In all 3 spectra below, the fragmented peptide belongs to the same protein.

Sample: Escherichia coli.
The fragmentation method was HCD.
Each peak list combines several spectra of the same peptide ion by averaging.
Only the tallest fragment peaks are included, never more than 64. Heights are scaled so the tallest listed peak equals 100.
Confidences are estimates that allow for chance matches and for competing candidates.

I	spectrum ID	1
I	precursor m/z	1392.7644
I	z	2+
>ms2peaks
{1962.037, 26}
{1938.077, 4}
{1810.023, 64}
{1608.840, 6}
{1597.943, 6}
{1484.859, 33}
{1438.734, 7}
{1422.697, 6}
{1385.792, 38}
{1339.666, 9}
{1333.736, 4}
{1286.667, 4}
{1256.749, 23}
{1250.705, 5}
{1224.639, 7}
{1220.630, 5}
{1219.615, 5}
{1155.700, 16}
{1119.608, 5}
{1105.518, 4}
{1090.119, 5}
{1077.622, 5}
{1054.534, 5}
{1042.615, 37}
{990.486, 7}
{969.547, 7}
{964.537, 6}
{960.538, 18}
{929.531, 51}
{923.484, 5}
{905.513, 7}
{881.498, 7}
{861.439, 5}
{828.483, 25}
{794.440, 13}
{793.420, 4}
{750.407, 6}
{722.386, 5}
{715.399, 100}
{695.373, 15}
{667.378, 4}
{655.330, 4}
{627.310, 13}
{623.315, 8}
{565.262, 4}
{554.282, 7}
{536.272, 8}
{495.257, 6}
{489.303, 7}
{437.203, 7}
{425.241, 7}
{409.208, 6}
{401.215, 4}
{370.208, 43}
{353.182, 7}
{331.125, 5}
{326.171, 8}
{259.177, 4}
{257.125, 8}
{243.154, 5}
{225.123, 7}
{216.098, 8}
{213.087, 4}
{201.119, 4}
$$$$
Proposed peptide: C[+57.0215]LFGKLQQPDIVETLITLPETQLK, near certain
Peak annotations:
213.087 → int PD
257.125 → int QQ
326.171 → int PDI
370.208 → int LQQ
425.241 → int PDIV
489.303 → y4
554.282 → int PDIVE
655.330 → int PDIVET
715.399 → y6
828.483 → y7
905.513 → y16^2
929.531 → y8
960.538 → y17-H2O^2
969.547 → y17^2
1042.615 → y9
1090.119 → y19^2
1155.700 → y10
1256.749 → y11
1385.792 → y12
1484.859 → y13
1597.943 → y14
1810.023 → y16
1938.077 → y17

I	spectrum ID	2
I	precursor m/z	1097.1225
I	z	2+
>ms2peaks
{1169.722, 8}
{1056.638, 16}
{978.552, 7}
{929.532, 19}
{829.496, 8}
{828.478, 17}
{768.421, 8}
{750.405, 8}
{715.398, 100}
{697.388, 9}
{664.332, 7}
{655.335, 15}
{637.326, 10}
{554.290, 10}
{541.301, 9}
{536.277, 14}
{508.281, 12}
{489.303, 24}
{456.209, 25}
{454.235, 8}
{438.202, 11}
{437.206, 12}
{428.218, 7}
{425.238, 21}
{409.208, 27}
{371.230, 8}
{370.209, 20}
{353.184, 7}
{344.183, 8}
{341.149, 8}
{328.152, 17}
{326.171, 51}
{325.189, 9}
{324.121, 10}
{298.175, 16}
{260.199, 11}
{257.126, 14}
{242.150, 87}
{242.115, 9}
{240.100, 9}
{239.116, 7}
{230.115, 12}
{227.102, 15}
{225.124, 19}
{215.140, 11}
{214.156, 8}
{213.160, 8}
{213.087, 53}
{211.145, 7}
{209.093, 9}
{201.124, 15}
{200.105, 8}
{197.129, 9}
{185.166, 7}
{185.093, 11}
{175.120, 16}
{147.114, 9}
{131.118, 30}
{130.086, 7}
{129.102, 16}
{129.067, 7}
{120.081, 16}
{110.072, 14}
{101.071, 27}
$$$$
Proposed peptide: LQQPDIVETLI[+14.0157]TLPETQLK, near certain
Peak annotations:
101.071 → imm(Q)
129.102 → y1-H2O
130.086 → y1-NH3
147.114 → y1
214.156 → a2
225.124 → b2-NH3
242.150 → b2
260.199 → y2
326.171 → int PDI
328.152 → int PET
341.149 → int QPD
344.183 → int ETL
353.184 → b3-NH3
370.209 → b3
371.230 → y3-NH3
425.238 → int PDIV
454.235 → int QPDI
456.209 → int PETQ
489.303 → y4
554.290 → int PDIVE
655.335 → int PDIVET
697.388 → y6-H2O
715.398 → y6
828.478 → y7
929.532 → y8
1056.638 → y9
1169.722 → y10

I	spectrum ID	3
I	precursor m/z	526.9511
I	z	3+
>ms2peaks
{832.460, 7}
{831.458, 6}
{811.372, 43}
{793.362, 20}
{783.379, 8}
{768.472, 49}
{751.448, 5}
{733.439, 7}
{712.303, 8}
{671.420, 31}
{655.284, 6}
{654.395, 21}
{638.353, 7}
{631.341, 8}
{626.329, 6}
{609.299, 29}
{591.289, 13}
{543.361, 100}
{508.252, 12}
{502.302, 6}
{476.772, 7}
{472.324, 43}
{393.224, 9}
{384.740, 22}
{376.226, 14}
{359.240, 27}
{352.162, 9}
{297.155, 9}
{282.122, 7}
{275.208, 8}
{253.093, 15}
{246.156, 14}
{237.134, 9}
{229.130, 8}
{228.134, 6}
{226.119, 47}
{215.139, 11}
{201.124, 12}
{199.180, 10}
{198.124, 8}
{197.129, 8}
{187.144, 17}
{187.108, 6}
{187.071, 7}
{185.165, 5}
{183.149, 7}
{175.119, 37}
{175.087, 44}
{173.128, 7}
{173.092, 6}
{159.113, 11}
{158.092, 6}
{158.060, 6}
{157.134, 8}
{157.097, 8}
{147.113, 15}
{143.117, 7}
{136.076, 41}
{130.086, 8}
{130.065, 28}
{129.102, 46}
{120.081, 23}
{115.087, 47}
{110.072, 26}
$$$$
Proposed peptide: GVVHDTW[+15.9949]PQALIAR, near certain
Peak annotations:
110.072 → imm(H)
129.102 → a2
157.097 → b2
158.092 → y1-NH3
175.119 → y1
198.124 → int PQ-CO
226.119 → int PQ
229.130 → y2-NH3
237.134 → int VH
246.156 → y2
253.093 → int HD
297.155 → int PQA
352.162 → int VHD
359.240 → y3
376.226 → y7-NH3^2
384.740 → y7^2
393.224 → b4
472.324 → y4
508.252 → b5
543.361 → y5
591.289 → b6-H2O
609.299 → b6
654.395 → y6-NH3
671.420 → y6
751.448 → y7-NH3
768.472 → y7
783.379 → a7
793.362 → b7-H2O
811.372 → b7

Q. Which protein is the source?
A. PTS system galactitol-specific EIIA component (gatA, P69828).

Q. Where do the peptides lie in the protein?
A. GVVHDTWPQALIAR (30-43), CLFGKLQQPDIVETLITLPETQLK (115-138), LQQPDIVETLITLPETQLK (120-138).

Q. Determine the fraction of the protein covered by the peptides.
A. Coverage by residue: 38 of 150 (25%).